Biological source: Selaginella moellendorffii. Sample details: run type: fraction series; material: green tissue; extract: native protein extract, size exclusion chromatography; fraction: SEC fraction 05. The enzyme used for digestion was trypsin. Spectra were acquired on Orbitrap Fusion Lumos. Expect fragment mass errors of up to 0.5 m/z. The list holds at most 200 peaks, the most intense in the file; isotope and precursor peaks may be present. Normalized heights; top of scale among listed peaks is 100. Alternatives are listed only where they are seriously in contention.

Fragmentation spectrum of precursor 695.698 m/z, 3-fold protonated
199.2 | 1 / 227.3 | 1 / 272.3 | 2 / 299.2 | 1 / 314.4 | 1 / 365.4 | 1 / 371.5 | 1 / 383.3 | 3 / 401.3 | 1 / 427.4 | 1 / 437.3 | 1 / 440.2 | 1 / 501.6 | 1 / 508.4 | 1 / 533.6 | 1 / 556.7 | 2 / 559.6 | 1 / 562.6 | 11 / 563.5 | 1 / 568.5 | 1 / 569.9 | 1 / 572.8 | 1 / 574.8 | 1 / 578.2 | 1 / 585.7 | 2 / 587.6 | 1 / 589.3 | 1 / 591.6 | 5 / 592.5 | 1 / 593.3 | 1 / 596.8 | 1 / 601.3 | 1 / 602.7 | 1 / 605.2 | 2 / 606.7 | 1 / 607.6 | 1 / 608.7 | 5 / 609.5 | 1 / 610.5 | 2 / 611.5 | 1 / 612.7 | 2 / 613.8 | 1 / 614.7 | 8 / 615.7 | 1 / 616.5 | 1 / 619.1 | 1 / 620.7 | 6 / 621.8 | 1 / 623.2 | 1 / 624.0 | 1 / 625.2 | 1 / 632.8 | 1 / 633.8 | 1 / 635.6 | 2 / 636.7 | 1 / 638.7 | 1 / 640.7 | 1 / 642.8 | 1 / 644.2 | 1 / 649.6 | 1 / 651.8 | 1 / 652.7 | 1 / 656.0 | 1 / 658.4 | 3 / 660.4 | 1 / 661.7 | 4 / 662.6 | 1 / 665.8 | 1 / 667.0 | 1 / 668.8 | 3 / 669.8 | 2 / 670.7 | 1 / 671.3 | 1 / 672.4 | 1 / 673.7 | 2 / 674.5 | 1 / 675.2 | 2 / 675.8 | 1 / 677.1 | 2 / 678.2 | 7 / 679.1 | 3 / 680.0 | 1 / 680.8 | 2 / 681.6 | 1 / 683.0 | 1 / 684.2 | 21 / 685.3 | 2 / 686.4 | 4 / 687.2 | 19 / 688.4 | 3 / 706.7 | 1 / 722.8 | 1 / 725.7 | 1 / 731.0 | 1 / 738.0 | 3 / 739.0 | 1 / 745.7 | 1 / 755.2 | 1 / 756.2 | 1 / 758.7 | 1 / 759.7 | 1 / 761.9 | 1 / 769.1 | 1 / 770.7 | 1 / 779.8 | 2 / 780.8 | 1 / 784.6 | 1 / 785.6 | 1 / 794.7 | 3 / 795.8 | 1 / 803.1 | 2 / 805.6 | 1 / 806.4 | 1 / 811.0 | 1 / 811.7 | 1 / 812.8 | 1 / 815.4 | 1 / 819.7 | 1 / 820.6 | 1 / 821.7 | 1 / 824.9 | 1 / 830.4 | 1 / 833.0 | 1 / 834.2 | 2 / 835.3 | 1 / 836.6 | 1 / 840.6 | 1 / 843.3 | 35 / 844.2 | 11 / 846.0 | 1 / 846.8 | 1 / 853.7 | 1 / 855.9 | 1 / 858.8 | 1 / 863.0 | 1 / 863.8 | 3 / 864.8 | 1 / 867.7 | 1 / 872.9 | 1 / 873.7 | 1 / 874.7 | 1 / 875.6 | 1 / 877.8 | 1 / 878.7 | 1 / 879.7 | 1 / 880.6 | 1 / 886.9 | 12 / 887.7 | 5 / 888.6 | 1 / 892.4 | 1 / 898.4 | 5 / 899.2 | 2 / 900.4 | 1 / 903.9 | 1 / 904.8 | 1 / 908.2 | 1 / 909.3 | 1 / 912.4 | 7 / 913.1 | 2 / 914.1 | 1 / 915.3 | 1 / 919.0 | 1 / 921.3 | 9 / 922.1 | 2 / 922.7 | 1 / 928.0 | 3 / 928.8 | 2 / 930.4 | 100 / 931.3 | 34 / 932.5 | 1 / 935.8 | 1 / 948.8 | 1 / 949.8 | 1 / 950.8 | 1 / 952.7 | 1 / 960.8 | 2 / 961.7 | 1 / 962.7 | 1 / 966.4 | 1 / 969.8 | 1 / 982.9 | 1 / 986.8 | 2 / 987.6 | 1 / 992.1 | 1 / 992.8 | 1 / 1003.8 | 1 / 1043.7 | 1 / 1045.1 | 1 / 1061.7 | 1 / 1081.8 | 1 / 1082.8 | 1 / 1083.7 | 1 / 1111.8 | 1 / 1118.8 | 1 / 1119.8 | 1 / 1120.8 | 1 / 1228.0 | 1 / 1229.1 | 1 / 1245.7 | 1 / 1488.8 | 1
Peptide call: LLSSPLTM[Oxidation]ASW[Trp->Kynurenin]GDVVHVPR (likely)
Neutral mass: 2084.072 Da
Peaks accounted for: 687.2 -> y12^2+ | 738.0 -> y13^2+ | 794.7 -> y14^2+ | 843.3 -> y15^2+ | 562.6 -> y15^3+ | 886.9 -> y16^2+ | 591.6 -> y16^3+ | 986.8 -> y18^2+ | 383.3 -> b4-H2O | 898.4 -> b17-H2O^2+ | 921.3 -> y17-H2O^2+ or y17-NH3^2+ | 930.4 -> b9 or y17^2+